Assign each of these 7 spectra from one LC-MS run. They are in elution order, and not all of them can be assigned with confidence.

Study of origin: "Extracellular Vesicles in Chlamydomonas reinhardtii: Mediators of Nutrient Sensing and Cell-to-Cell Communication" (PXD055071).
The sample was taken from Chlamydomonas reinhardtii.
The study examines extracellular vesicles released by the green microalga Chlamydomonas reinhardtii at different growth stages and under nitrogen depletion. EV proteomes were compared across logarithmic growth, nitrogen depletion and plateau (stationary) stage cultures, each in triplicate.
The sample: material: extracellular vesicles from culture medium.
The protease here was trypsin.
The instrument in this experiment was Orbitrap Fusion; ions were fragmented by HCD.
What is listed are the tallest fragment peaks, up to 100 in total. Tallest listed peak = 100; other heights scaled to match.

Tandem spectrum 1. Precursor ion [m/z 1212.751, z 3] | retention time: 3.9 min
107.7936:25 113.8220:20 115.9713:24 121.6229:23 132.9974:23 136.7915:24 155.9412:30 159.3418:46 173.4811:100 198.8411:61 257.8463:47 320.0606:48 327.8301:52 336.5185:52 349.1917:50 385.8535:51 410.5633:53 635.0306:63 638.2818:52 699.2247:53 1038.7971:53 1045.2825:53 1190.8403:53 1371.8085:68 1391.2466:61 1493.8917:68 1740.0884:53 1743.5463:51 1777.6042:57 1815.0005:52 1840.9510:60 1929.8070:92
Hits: unassigned

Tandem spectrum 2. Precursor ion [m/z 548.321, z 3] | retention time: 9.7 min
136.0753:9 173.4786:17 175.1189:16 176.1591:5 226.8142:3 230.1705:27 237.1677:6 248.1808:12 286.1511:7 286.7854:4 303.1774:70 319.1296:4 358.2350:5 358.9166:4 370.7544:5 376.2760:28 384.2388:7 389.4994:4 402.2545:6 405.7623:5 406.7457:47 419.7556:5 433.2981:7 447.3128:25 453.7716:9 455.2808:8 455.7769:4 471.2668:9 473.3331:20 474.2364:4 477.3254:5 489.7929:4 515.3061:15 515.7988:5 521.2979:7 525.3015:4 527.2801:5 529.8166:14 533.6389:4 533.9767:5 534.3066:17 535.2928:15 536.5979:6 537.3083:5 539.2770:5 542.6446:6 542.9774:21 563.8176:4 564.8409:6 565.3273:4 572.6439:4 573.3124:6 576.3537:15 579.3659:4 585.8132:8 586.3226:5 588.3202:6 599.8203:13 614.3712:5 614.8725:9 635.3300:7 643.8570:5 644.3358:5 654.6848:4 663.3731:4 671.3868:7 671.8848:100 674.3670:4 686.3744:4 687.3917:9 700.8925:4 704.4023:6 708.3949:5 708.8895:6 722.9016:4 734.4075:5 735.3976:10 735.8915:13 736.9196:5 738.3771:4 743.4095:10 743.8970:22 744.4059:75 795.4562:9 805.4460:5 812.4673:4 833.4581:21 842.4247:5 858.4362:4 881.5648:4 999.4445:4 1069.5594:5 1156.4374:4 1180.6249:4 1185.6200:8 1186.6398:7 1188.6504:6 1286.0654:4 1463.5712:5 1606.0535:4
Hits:
- [TMT6plex]-RGPVQAAC[Carbamidomethyl]TPK[TMT6plex] | toss-up, 55%
- anything else | toss-up, 45%
Fragment matches: [(376.2760, "y1"), (473.3331, "y2"), (237.1677, "y2 2+"), (734.4075, "y4"), (805.4460, "y5"), (384.2388, "b5 2+"), (419.7556, "b6 2+"), (455.2808, "b7 2+"), (1069.5594, "b8"), (535.2928, "b8 2+"), (585.8132, "b9 2+"), (542.6446, "p-NH3 3+"), (230.1705, "whole tag")]

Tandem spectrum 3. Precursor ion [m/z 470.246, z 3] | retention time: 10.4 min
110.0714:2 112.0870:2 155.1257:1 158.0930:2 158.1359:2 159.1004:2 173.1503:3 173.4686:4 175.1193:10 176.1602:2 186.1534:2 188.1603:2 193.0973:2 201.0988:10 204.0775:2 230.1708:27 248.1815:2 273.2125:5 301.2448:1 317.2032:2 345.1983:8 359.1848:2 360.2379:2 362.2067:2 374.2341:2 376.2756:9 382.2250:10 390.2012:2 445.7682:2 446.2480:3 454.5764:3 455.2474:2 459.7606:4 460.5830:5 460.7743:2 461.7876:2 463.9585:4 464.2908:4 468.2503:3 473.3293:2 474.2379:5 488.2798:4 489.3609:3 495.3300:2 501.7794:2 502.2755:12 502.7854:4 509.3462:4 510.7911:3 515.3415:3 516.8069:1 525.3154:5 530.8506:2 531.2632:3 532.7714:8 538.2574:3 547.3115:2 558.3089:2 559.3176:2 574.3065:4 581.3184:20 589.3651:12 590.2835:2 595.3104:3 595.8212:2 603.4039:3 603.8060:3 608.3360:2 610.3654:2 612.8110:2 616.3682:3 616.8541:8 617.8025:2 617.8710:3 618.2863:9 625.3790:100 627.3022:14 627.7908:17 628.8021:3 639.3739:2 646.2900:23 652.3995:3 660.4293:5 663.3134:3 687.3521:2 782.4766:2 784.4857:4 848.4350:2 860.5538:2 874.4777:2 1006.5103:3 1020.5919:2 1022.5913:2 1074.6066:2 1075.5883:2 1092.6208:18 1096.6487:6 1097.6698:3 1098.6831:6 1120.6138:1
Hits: no confident match

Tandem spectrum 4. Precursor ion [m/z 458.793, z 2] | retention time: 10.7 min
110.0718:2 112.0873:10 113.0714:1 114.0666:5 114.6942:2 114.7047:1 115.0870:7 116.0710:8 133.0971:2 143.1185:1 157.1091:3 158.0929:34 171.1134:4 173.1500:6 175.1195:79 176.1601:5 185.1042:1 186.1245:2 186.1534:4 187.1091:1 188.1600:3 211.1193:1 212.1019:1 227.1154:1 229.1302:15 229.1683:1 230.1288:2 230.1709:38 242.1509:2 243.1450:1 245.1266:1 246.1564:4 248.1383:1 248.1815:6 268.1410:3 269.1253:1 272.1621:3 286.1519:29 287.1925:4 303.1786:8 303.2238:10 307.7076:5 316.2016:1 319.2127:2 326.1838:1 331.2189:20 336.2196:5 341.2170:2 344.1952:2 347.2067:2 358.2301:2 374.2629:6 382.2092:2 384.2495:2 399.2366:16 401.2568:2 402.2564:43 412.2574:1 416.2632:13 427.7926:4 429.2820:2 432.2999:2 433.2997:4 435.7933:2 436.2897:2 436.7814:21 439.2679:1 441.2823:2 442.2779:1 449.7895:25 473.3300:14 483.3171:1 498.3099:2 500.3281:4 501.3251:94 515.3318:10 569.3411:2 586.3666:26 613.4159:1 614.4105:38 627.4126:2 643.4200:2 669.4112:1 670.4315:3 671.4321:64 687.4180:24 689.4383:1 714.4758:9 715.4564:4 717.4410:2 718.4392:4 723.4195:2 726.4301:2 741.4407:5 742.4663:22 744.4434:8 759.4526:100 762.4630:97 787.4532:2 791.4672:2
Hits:
- [TMT6plex]-TAVLGAR | very likely, 90%
Fragment matches: [(175.1195, "y1"), (246.1564, "y2"), (303.1786, "y3"), (416.2632, "y4"), (515.3318, "y5"), (586.3666, "y6"), (331.2189, "b1"), (402.2564, "b2"), (501.3251, "b3"), (614.4105, "b4"), (671.4321, "b5"), (742.4663, "b6"), (157.1091, "y1-H2O"), (158.0929, "y1-NH3"), (229.1302, "y2-NH3"), (286.1519, "y3-NH3"), (399.2366, "y4-NH3"), (498.3099, "y5-NH3"), (569.3411, "y6-NH3"), (384.2495, "b2-H2O"), (483.3171, "b3-H2O"), (303.2238, "a1"), (374.2629, "a2"), (473.3300, "a3"), (714.4758, "a6"), (449.7895, "p-H2O 2+"), (143.1185, "internal-AV-CO"), (171.1134, "internal-AV"), (242.1509, "internal-LGA"), (341.2170, "internal-AVLG"), (112.0873, "imm(R-NH3)"), (230.1709, "whole tag")]

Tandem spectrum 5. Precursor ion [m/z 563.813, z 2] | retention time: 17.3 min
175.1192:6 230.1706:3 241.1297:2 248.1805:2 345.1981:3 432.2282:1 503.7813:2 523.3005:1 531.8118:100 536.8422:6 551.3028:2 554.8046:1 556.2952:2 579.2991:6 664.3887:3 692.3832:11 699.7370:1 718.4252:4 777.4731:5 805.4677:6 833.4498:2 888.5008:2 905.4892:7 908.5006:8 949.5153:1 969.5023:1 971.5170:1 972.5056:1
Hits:
- [TMT6plex]-DSFIIM[Oxidation]R | very likely, 90%
Fragment matches: [(175.1192, "y1"), (345.1981, "b1"), (432.2282, "b2"), (579.2991, "b3"), (692.3832, "b4"), (805.4677, "b5"), (718.4252, "y6-CH4SO"), (888.5008, "b6-CH4SO"), (551.3028, "a3"), (664.3887, "a4"), (777.4731, "a5"), (531.8118, "p-CH4SO 2+"), (554.8046, "p-H2O 2+"), (230.1706, "whole tag")]

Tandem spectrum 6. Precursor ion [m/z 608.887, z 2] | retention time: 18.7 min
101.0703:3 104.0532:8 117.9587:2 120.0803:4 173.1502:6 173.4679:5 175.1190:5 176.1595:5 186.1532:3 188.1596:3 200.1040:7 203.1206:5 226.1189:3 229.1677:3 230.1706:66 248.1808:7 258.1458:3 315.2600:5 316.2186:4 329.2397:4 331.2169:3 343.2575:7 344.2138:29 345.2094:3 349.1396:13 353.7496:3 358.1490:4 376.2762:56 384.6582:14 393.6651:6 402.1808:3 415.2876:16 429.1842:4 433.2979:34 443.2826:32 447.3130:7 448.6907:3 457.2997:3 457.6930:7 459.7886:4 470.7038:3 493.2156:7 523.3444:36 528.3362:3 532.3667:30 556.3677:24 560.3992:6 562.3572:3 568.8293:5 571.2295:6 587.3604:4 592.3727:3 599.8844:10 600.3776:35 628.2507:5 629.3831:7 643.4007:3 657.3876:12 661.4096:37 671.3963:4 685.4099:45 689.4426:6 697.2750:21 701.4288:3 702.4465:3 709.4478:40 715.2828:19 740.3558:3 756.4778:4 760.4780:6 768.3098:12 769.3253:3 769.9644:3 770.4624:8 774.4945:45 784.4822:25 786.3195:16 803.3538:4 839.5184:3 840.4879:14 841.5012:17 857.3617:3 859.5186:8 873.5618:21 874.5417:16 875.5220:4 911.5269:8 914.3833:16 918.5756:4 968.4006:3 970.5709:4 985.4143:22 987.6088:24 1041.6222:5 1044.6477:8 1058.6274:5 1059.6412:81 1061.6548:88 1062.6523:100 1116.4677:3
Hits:
- [TMT6plex]-NVLEVGK[TMT6plex] | very likely, 90%
Fragment matches: [(376.2762, "y1"), (433.2979, "y2"), (532.3667, "y3"), (661.4096, "y4"), (774.4945, "y5"), (873.5618, "y6"), (344.2138, "b1"), (443.2826, "b2"), (556.3677, "b3"), (685.4099, "b4"), (784.4822, "b5"), (841.5012, "b6"), (643.4007, "y4-H2O"), (756.4778, "y5-H2O"), (316.2186, "a1"), (415.2876, "a2"), (599.8844, "p-H2O 2+"), (600.3776, "p-NH3 2+"), (230.1706, "whole tag")]

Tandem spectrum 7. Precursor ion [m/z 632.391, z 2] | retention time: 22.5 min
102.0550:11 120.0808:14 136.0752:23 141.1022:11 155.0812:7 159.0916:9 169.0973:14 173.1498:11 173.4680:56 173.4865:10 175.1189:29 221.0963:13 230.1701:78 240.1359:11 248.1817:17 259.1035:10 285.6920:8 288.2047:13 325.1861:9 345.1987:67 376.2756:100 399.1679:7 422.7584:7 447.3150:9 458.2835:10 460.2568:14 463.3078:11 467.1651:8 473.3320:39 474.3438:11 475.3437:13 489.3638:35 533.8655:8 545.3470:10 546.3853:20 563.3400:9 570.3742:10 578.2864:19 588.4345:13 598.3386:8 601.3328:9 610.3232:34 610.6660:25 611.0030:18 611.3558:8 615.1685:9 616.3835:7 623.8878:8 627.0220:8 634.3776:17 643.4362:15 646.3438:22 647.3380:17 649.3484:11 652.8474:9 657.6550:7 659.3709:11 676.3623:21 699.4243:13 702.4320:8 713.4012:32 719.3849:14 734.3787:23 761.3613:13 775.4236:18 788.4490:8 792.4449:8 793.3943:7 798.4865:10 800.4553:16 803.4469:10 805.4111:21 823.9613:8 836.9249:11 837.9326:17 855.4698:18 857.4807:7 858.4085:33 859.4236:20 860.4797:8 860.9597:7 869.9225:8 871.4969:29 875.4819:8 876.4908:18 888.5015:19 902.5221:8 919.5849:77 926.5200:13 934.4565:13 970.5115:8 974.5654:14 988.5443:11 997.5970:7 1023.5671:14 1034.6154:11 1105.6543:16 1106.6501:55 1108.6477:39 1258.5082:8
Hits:
- [TMT6plex]-DLYPGLK[TMT6plex] | likely, 80%
- anything else | long shot, 20%
Fragment matches: [(376.2756, "y1"), (489.3638, "y2"), (546.3853, "y3"), (643.4362, "y4"), (919.5849, "y6"), (345.1987, "b1"), (458.2835, "b2"), (775.4236, "b5"), (888.5015, "b6"), (136.0752, "imm(Y)"), (230.1701, "whole tag")]